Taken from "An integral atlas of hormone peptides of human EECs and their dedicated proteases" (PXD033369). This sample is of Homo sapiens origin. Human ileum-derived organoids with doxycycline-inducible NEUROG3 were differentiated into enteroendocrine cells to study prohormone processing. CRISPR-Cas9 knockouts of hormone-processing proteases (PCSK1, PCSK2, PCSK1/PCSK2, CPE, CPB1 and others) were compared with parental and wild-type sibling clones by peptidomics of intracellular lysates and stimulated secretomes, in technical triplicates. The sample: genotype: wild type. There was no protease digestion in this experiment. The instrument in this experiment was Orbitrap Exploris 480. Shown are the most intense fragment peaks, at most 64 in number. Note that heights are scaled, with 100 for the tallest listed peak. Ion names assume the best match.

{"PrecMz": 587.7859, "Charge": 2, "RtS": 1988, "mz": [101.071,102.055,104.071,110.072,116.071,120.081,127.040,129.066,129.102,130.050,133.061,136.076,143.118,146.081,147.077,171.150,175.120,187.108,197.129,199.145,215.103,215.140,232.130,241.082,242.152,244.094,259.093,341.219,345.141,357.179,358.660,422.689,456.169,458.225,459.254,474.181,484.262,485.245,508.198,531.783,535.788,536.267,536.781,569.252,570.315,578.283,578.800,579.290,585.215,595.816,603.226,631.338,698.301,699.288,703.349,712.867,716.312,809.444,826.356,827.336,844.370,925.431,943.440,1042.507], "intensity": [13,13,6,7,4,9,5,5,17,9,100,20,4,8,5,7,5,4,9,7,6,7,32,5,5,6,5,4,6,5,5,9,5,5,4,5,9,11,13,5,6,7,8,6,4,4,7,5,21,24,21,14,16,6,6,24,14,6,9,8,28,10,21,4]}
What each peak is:
ion	m/z
y1	133.06
y2	232.13
y4	459.25
b2	259.09
b4	474.18
b5	603.23
b6	716.31
b7	844.37
b8	943.44
b9	1042.51
y2-NH3	215.10
b2-H2O	241.08
b4-H2O	456.17
b5-H2O	585.22
b6-H2O	698.30
b6-NH3	699.29
b7-H2O	826.36
b7-NH3	827.34
b8-H2O	925.43
a1	102.06
int. VV-CO	171.15
int. VV	199.15
int. IQ	242.15
int. NE	244.09
int. IQV	341.22
int. ETN	345.14
int. NEI	357.18
int. TNEI	458.23
immonium Q	101.07
Leading candidate: EETNEIQVVN
How sure: very high
Other contenders: none close
Modified residues: none; Elemental formula: C48H79N13O21; Mass error: +5.0 ppm; Explained intensity: 57%; Bond coverage: 7 of 9; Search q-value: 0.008; From protein: Golgi membrane protein 1 (GOLM1, Q8NBJ4); Taxon: Homo sapiens; Residues the ladder does not order: T3-N4